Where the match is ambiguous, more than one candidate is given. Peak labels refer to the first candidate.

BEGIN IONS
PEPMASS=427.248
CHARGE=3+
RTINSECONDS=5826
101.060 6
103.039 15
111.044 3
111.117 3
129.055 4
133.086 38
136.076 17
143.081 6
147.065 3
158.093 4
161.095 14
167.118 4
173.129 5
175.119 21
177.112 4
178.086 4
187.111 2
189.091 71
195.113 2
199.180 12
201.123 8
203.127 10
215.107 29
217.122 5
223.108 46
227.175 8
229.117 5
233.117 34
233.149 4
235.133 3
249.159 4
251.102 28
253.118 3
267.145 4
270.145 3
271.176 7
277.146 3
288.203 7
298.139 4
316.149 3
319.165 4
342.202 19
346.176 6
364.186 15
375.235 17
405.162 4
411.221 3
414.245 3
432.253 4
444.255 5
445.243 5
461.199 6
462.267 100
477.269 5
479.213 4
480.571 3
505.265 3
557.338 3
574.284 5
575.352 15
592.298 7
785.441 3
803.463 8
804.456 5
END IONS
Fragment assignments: 136.076: Y immonium | 158.093: y1-NH3 | 173.129: internal LS-CO | 175.119: y1 | 199.180: internal LL-CO | 201.123: internal LS | 223.108: a2 | 227.175: internal LL | 229.117: internal LD | 251.102: b2 | 271.176: y2-NH3 | 288.203: y2 | 342.202: internal LLD | 346.176: b3-H2O | 364.186: b3 | 375.235: y3 | 444.255: y4-H2O | 445.243: y4-NH3 | 462.267: y4 | 477.269: b4 | 505.265: internal YLLD | 557.338: y5-H2O | 574.284: b5-H2O | 575.352: y5 | 592.298: b5 | 803.463: y7
Call: SYLLDLLSSIR
Confidence: 99%
Also possible: none
Mods: none | Chemical formula: C58H98N14O18 | Theoretical neutral mass: 1278.7184 Da | Bonds covered: 9 of 10 | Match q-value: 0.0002 | Precursor neutral mass: 1278.722 Da | Order not fixed by the main ion series: S1-Y2

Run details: The sample material stems from Drosophila melanogaster. The digest was prepared with trypsin. Instrument: Q Exactive, HCD.